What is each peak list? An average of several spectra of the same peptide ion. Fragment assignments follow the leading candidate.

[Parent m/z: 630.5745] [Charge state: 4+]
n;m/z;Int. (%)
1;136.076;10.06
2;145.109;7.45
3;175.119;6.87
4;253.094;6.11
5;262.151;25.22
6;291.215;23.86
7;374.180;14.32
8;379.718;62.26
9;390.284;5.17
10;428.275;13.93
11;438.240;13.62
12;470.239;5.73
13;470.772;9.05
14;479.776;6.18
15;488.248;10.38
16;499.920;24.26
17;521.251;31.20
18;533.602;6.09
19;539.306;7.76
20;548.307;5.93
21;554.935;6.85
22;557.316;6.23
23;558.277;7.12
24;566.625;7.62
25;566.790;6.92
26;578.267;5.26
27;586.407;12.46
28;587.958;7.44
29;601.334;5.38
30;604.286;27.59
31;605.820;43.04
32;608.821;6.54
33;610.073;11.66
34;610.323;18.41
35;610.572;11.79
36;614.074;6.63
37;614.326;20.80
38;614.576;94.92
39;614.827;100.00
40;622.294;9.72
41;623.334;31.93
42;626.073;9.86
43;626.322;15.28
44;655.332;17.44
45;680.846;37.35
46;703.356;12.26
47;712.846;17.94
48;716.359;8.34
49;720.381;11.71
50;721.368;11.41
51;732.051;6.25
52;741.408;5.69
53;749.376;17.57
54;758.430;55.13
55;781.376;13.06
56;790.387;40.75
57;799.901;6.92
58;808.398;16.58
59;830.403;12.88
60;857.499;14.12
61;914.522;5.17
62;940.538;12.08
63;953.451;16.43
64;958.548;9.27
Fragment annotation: 175.119 [y1] | 262.151 [y2] | 470.239 [y6²⁺] | 655.332 [y9²⁺] | 712.846 [y10²⁺] | 781.376 [y11²⁺] | 521.251 [y11³⁺] | 554.935 [y12³⁺] | 587.958 [y13³⁺] | 758.430 [b6] | 379.718 [b6²⁺] | 857.499 [b7] | 958.548 [b8] | 479.776 [b8²⁺] | 548.307 [b9²⁺] | 605.820 [b10²⁺] | 438.240 [y6-CH4SO²⁺] | 623.334 [y9-CH4SO²⁺] | 680.846 [y10-CH4SO²⁺] | 749.376 [y11-CH4SO²⁺] | 741.408 [b6-NH3] | 940.538 [b8-H2O] | 470.772 [b8-H2O²⁺] | 539.306 [b9-H2O²⁺] | 614.576 [precursor-CH4SO⁴⁺] | 626.073 [precursor-H2O⁴⁺] | 145.109 [tag ion] | 614.827 [precursor-CH4SO⁴⁺ iso1] | 626.322 [precursor-H2O⁴⁺ iso1]
Best match: [+144.1021]-LRGTADVTHDLQEM[+15.9949]K[+144.1021]EESR (99%)
Elemental formula: C98[13C]6H175N31[15N]2O37S; Calculated monoisotopic mass: 2518.2689 Da; Intensity explained: 62%; Cleavages seen: 8 of 18; Order taken from the database: L1-D6, L11-E13, M14-E17

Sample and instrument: Sample from Plasmodium falciparum. Ion dissociation was performed by HCD.